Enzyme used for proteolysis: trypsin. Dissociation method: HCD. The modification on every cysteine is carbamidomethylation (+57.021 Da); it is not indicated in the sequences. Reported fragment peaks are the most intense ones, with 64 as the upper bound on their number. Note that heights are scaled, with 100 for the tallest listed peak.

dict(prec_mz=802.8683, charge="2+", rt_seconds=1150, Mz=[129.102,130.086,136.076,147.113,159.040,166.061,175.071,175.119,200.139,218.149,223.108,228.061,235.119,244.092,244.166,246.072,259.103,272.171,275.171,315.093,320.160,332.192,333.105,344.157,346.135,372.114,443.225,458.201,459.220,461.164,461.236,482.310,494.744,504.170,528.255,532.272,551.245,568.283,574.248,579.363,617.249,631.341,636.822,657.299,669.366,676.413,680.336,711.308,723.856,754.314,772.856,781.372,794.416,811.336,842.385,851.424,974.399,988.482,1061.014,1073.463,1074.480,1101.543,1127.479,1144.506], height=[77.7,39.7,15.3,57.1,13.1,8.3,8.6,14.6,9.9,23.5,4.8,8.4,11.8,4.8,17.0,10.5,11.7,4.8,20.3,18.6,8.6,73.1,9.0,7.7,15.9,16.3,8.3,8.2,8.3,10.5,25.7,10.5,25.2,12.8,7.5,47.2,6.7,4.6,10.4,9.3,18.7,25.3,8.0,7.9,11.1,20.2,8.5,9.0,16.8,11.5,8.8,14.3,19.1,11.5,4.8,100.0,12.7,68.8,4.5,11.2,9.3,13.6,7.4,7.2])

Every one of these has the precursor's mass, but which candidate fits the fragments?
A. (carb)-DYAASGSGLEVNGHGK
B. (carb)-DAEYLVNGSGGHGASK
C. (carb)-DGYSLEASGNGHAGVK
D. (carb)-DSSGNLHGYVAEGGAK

Answer: D
Per candidate, the matched b and y ions number 3 for A, 3 for B, 3 for C and 24 for D.

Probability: 0.99
Peak identities: y1-H2O (129.102), y1-NH3 (130.086), immonium Y (136.076), y1 (147.113), b1 (159.040), internal SS (175.071), y2-H2O (200.139), y2 (218.149), b2-H2O (228.061), internal EGG (244.092), b2 (246.072), internal SGN (259.103), y3 (275.171), b3-H2O (315.093), internal GYV (320.160), y4 (332.192), b3 (333.105), internal SSGN (346.135), b4-H2O (372.114), y5-H2O (443.225), y5 (461.236), y10++ (494.744), b5 (504.170), y6 (532.272), b6 (617.249), y7 (631.341), y13++ (636.822), y14++ (680.336), y15++ (723.856), b7 (754.314), y8 (794.416), b8 (811.336), y9 (851.424), b9 (974.399), y10 (988.482), b10 (1073.463), b11-NH3 (1127.479), b11 (1144.506)